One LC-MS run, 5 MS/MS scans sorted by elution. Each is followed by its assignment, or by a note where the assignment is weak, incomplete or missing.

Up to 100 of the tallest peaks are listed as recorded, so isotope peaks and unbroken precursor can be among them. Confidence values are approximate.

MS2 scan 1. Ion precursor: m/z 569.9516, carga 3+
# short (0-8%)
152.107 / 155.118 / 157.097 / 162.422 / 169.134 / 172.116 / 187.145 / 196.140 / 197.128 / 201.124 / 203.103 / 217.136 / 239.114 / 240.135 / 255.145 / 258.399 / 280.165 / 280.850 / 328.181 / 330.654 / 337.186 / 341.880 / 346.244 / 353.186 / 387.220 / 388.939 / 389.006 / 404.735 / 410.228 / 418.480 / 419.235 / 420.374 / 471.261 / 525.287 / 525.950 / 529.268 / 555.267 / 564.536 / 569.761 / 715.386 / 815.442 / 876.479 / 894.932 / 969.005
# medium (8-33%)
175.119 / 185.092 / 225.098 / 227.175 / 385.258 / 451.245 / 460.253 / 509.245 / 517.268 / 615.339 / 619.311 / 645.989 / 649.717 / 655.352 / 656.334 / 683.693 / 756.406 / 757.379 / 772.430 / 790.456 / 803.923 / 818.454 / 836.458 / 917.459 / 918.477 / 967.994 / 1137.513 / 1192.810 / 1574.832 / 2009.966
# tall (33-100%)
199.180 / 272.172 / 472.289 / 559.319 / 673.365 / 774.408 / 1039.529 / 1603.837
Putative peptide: KLTHS(ph)SSLTNSSIPR
Confidence: unlikely
Close rivals: KLT(ph)HSSSLTNSSIPR (unlikely); KLTHSS(ph)SLTNSSIPR (unlikely); KLTHSSS(ph)LTNSSIPR (unlikely)
Protein match: Phosphodiesterase (pde4d, A0A6P6PWB0)
Precursor neutral mass: 1706.833 Da
Interpreted peaks (top candidate):
175.119: y1
255.145: y2-NH3
272.172: y2
280.165: y5^2
328.181: y6-H2O^2
337.186: y6^2
385.258: y3
472.289: y4
509.245: b9-H2O^2
559.319: y5
655.352: y6-H2O
656.334: y6-NH3
673.365: y6
756.406: y7-H2O
757.379: y7-NH3
774.408: y7
836.458: b8-H3PO4

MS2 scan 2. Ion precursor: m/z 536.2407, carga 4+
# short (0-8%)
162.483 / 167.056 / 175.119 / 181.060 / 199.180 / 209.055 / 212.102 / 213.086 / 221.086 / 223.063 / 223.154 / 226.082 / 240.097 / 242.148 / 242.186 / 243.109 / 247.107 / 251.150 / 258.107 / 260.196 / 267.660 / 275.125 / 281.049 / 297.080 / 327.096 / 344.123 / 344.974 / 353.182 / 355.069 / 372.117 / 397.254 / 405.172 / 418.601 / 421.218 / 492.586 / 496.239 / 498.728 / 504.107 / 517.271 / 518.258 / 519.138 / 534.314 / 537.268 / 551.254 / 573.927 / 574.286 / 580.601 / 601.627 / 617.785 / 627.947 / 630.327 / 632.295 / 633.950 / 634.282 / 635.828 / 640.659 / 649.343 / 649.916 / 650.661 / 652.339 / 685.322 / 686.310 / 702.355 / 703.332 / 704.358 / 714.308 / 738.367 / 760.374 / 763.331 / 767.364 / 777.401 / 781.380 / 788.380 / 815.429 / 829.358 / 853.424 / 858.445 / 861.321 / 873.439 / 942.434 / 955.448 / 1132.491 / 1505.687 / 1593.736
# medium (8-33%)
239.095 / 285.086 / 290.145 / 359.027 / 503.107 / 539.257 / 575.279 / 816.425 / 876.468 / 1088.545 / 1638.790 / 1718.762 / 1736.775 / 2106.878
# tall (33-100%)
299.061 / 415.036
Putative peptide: NQYGSSHS(ph)LPDVQDHHIK
Confidence: confident
Mods: phosphorylation on S8
Molecular formula: C88H133N28O33P
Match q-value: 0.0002
Precursor neutral mass: 2140.934 Da
Interpreted peaks:
226.082: b2-NH3
242.186: y2-H2O
243.109: b2
260.196: y2
267.660: y4^2
397.254: y3
534.314: y4
633.950: y16^3
634.282: b12-H3PO4^2
635.828: y11-H3PO4^2
649.343: y5
704.358: y12-H3PO4^2
760.374: y6-NH3
777.401: y6
876.468: y7
1088.545: y9
1505.687: y12
1638.790: y15-H3PO4
1718.762: y15-H2O
1736.775: y15

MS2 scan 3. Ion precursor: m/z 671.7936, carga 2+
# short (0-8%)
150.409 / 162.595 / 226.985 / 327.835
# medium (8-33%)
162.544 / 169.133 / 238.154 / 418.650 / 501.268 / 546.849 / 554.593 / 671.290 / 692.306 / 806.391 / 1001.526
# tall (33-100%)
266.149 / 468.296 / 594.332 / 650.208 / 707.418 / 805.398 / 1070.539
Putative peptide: SSS(ph)PVIGS(ph)PPVR
Confidence: likely
Close rivals: S(ph)SSPVIGS(ph)PPVR (unlikely); SS(ph)SPVIGS(ph)PPVR (unlikely)
Precursor neutral mass: 1341.573 Da
Interpreted peaks (top candidate):
468.296: y4
501.268: y9^2
594.332: y6-H3PO4
692.306: y6
707.418: y7-H3PO4
805.398: y7
1001.526: y9
1070.539: y10-H3PO4

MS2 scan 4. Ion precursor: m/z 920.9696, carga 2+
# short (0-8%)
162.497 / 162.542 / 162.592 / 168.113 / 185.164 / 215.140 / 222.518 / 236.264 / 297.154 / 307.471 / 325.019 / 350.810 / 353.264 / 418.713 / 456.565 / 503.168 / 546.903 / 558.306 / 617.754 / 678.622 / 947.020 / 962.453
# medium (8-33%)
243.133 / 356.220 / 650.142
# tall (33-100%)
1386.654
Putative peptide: LELVPAQQLEEEETGR
Confidence: probable
Mods: none
Molecular formula: C78H129N21O30
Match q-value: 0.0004
Precursor neutral mass: 1839.925 Da
Interpreted peaks:
215.140: a2
243.133: b2
297.154: internal-PAQ
356.220: b3
962.453: y8
1386.654: y12

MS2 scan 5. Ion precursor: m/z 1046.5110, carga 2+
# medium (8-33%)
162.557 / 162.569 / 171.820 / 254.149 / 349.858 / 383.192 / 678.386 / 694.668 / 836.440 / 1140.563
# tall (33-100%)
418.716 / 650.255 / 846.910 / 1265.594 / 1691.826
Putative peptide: GLTEPESLDQDASAMLSLSK
Confidence: possible
Precursor neutral mass: 2091.007 Da
Interpreted peaks:
254.149: b3-H2O
383.192: b4-H2O
678.386: y6
836.440: y8
1265.594: y12
1691.826: y16

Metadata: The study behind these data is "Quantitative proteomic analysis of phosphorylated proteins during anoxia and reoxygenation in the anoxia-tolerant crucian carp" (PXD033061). Biological source: Carassius carassius. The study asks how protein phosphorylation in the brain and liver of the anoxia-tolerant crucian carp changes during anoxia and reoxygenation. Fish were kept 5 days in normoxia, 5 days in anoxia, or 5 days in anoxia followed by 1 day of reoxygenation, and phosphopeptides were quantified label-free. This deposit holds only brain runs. The sample: material: brain; extract: phosphopeptides (TiO2 enrichment). Proteolysis: trypsin. Spectra were acquired on Q Exactive.